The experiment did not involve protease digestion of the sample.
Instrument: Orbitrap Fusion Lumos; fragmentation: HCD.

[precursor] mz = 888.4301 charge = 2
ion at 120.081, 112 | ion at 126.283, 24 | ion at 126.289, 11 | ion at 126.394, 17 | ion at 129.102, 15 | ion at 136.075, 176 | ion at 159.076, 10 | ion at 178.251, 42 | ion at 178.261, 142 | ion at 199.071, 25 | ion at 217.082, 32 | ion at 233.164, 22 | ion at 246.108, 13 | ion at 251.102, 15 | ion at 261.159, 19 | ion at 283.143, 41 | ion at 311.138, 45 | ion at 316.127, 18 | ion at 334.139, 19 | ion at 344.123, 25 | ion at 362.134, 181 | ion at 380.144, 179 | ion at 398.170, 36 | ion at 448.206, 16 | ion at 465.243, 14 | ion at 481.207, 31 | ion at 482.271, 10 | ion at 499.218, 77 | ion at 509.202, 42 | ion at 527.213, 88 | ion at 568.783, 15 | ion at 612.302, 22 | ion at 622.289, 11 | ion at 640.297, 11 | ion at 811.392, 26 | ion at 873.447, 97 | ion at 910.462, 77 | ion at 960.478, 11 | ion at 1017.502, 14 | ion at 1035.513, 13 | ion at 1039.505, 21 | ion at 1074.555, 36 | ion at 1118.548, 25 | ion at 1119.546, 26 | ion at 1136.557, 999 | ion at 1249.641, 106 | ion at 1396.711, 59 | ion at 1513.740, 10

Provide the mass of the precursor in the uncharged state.
Using (m/z − 1.00728) × 2, the mass is 1774.846 Da.

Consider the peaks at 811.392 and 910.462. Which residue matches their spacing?
The step is 99.070; valine (V) has residue mass 99.068 and matches it.

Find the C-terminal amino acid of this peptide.
T (threonine).

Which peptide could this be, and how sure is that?
ESYFIPEVRIYDSGT
Confidence: 0.99

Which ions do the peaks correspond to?
811.392 (y7+), 910.462 (y8+), 1039.505 (y9+), 1136.557 (y10+), 568.783 (y10++), 1249.641 (y11+), 1396.711 (y12+), 217.082 (b2+), 380.144 (b3+), 527.213 (b4+), 640.297 (b5+), 159.076 (y2-H2O+), 246.108 (y3-H2O+), 1118.548 (y10-H2O+), 199.071 (b2-H2O+), 362.134 (b3-H2O+), 509.202 (b4-H2O+), 622.289 (b5-H2O+), 499.218 (a4+), 612.302 (a5+), 233.164 (FI-CO internal), 251.102 (SY internal), 261.159 (FI internal), 283.143 (YF-CO internal), 311.138 (YF internal), 398.170 (SYF internal), 482.271 (PEVR internal), 120.081 (imm F), 136.075 (imm Y), 1119.546 (y10-H2O+ iso1)